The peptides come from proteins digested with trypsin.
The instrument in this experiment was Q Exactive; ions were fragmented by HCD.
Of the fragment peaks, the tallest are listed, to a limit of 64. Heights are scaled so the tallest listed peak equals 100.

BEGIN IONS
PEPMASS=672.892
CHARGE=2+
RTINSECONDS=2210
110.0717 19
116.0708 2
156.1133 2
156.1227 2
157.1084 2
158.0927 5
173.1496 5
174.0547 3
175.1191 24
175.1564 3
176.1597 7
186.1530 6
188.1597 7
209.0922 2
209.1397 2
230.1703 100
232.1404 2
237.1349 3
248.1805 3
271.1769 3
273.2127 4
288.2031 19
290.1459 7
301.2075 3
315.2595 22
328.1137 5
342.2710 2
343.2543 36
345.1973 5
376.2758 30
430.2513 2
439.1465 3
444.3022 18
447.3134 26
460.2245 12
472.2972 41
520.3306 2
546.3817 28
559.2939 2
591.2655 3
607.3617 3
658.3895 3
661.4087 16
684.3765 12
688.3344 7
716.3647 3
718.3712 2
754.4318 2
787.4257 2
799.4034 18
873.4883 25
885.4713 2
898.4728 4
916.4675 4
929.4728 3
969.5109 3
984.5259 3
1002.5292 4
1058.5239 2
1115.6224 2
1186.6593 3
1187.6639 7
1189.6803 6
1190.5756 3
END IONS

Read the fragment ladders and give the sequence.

A precursor at m/z 672.892 with charge 2+ means a neutral mass of 1343.769 Da.

The y series goes from the C-terminus, and its starting value is water plus a proton (19.018):
y1 376.2758: +357.2580 = K(+229.16)
y2 447.3134: +71.0376 = A
y3 546.3817: +99.0683 = V
y4 661.4087: +115.0270 = D
y6 873.4883: +212.0796 = a gap that fits D + P (order open)
y7 1002.5292: +129.0409 = E
Whole peptide (MH+) minus the last y ion: 342.25 = L/I with the terminal +229.16

b series read N-terminus first; origin at a proton (1.007):
b1 343.2543: +342.2470 = L/I with the terminal +229.16
b2 472.2972: +129.0429 = E
b4 684.3765: +212.0793 = a gap that fits D + P (order open)
b5 799.4034: +115.0269 = D
b6 898.4728: +99.0694 = V
b7 969.5109: +71.0381 = A
Between the last b ion and the whole peptide (MH+ - H2O): 357.26 = K(+229.16)

These singly charged ions give only part of the sequence: [TMT6plex]-LE<gap 212.0793>DVAK[TMT6plex]. L = Leu or Ile.

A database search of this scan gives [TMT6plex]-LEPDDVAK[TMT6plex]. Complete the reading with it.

212.0793 = PD (calculated 212.080)
The whole peptide comes to 1343.770 Da, against 1343.769 measured.

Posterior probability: 99%
Fragment annotation: whole tag = 230.1703 | b2 = 472.2972 | b1 = 343.2543 | y1 = 376.2758 | y3 = 546.3817 | y2 = 447.3134 | y6 = 873.4883 | a1 = 315.2595 | a2 = 444.3022 | b5 = 799.4034 | y4 = 661.4087 | b4 = 684.3765 | internal-PDD = 328.1137 | y7 = 1002.5292 | b6 = 898.4728 | b7 = 969.5109 | y7-18 = 984.5259